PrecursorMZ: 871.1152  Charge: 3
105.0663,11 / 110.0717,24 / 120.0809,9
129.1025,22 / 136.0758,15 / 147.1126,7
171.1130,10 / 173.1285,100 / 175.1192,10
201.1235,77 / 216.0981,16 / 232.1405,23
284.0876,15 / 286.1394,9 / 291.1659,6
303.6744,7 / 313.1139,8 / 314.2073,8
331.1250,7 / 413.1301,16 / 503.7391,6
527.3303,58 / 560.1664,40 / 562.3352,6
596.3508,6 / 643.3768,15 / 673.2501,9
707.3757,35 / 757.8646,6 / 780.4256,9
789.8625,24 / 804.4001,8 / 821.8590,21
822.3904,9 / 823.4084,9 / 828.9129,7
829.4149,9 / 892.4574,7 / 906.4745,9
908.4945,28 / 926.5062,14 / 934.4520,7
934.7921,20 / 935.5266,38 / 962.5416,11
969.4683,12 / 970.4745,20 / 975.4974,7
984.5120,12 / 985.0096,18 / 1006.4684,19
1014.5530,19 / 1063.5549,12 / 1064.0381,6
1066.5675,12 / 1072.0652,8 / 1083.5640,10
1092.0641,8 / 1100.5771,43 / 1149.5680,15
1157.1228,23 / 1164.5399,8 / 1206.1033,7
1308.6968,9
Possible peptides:
  SLLGDSAPTLHLNKGTPSQS(ph)PVVGR, 98%
Modified residues: phosphorylation on S20
Elemental formula: C109H184N33O39P
Bonds covered: 10 of 24
Measured neutral mass: 2610.324 Da
Residues the ladder does not order: S1-L2, G4-A7, P8-L10, H11-K14, G15-T16, P17-S18, Q19-S20, P21-V23
Annotated peaks:
110.0717	imm H
171.1130	LG internal
173.1285	a2
175.1192	y1
201.1235	b2
216.0981	SQ internal
232.1405	y2
286.1394	LGD internal
314.2073	b3
331.1250	GDSA internal
503.7391	y9^2+
527.3303	y5
562.3352	PTLHL internal
596.3508	y6-H3PO4
804.4001	y23^3+
822.3904	y7
828.9129	y15^2+
829.4149	y15^2+ M+1
908.4945	y9-H3PO4
935.5266	y18-H3PO4^2+
975.4974	y18-H2O^2+
984.5120	y18^2+
985.0096	y18^2+ M+1
1006.4684	y9
1014.5530	y20-H3PO4^2+
1066.5675	y11-H3PO4
1072.0652	y21-H3PO4^2+
1100.5771	y22-H3PO4^2+
1149.5680	y22^2+
1157.1228	y23-H3PO4^2+
1164.5399	y11
1206.1033	y23^2+
1308.6968	y13-H3PO4

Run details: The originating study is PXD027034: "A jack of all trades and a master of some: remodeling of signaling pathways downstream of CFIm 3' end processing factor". The sample was obtained from Homo sapiens. Urea lysis, reduction and alkylation, Lys-C/trypsin digestion, C18 desalting, TMT 6-plex labelling, IMAC phosphopeptide enrichment; nano-LC C18 90 min gradient, Q Exactive HF, top-10 data-dependent acquisition. The instrument was Q Exactive HF.